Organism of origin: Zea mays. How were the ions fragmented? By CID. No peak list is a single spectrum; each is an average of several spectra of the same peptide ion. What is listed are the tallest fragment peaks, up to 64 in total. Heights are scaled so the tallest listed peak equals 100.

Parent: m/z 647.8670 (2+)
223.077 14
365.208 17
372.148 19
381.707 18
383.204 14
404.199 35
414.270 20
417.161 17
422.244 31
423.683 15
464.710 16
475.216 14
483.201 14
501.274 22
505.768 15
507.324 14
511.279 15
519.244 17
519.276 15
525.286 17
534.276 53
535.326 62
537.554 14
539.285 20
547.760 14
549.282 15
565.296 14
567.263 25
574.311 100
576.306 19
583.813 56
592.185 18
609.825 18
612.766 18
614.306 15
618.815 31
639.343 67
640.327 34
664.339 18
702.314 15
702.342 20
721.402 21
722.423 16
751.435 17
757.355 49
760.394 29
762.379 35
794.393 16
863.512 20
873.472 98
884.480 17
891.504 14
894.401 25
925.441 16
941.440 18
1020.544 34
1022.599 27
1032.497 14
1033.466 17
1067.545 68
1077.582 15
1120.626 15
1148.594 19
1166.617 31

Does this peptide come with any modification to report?
No, none to report.

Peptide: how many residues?
Its length is 12 residues.

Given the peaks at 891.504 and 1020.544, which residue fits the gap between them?
Here the gap is 129.040, a match for glutamate (E) with its residue mass of 129.043.

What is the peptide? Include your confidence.
KVGHLWGLEGAK 99%

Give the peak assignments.
- 404.199: y4
- 422.244: b4
- 505.768: y9^2+
- 507.324: a5
- 534.276: y10^2+
- 535.326: b5
- 539.285: b10^2+
- 574.311: y6
- 583.813: y11^2+
- 639.343: prec-NH3^2+
- 721.402: b6
- 760.394: y7
- 863.512: a8
- 873.472: y8
- 891.504: b8
- 1020.544: b9
- 1067.545: y10
- 1077.582: b10
- 1148.594: b11
- 1166.617: y11

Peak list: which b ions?
b4, b5, b6, b8, b9, b10 and b11.

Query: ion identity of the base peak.
m/z 574.311: y6, the last 6 residues (GLEGAK), charge 1+.

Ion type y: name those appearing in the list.
y4, y6, y7, y8, y9, y10 and y11.

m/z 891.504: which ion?
At m/z 891.504 the ion is b8, which denotes the first 8 residues (KVGHLWGL), charge 1+.